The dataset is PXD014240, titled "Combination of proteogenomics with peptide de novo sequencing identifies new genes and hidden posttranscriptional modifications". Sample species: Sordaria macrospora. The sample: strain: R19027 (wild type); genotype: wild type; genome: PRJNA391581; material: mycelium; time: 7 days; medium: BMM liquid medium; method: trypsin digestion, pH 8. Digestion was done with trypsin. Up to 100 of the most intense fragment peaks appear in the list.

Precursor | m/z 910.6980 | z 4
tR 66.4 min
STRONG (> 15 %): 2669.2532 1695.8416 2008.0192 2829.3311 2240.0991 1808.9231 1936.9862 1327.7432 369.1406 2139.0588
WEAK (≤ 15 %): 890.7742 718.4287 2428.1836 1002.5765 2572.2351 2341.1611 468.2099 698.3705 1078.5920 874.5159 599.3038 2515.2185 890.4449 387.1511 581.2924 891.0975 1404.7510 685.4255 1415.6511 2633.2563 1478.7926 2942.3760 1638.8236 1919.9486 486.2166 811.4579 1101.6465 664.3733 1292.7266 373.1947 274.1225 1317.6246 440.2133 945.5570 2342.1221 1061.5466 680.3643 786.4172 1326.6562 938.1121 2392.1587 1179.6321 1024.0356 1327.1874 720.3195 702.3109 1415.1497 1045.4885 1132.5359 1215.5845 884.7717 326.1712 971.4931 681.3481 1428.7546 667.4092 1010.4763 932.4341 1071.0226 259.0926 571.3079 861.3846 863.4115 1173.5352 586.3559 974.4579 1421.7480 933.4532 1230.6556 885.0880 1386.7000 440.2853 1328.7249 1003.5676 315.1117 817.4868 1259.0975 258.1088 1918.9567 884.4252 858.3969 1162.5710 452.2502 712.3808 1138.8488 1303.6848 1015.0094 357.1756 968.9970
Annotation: 1078.59 -> y_9; 1179.63 -> y_10; 1292.73 -> y_11; 1421.75 -> y_12; 1478.79 -> y_13; 1638.82 -> y_14; 1695.84 -> y_15; 1808.92 -> y_16; 1936.99 -> y_17; 969.00 -> y_17²⁺; 2008.02 -> y_18; 2139.06 -> y_19; 2240.10 -> y_20; 2341.16 -> y_21; 2428.18 -> y_22; 2515.22 -> y_23; 2572.24 -> y_24; 2669.25 -> y_25; 890.44 -> y_25³⁺; 2829.33 -> y_26; 1415.15 -> y_26²⁺; 2942.38 -> y_27; 259.09 -> b_2; 387.15 -> b_3; 486.22 -> b_4; 599.30 -> b_5; 698.37 -> b_6; 811.46 -> b_7; 971.49 -> b_8; 1404.75 -> y_12-NH3; 1918.96 -> y_17-H2O; 1919.95 -> y_17-NH3; 1162.57 -> y_21-NH3²⁺; 1326.66 -> y_25-NH3²⁺; 369.14 -> b_3-H2O; 468.21 -> b_4-H2O; 581.29 -> b_5-H2O; 680.36 -> b_6-H2O; 681.35 -> b_6-NH3; 571.31 -> a_5; 258.11 -> int EQ; 274.12 -> int IC(+57.02); 315.11 -> int C(+57.02)PG; 357.18 -> int EQV; 440.29 -> int QVLV; 890.77 -> y_25³⁺ M+1
Match: EEQVLVIC(+57.02)PGSSTTMAQLGC(+57.02)GELTPPAHRFPTR (99%)
Modifications: carbamidomethylation on C8 and carbamidomethylation on C20 | Theoretical neutral mass: 3638.7644 Da | Mass error: -0.4 ppm | Intensity explained: 74% | Bonds covered: 23 of 32 | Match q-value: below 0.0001 | From protein: Chromatin remodeling complex subunit (SMACR_09332, A0A8S8ZGI1) | Organism: Sordaria macrospora | Precursor neutral mass: 3638.763 Da | Order not fixed by the main ion series: P25-R33
Probably mixed in: AKVTSVVPM(+15.99)SSSLTPEVGAGVPIYVAR (3+, m/z 911.16): 586.36 -> b_6; 685.43 -> b_7; 718.43 -> y_6; 874.52 -> y_8; 945.56 -> y_9; 1002.58 -> y_10; 1101.65 -> y_11; 1303.68 -> b_13; 1327.74 -> y_13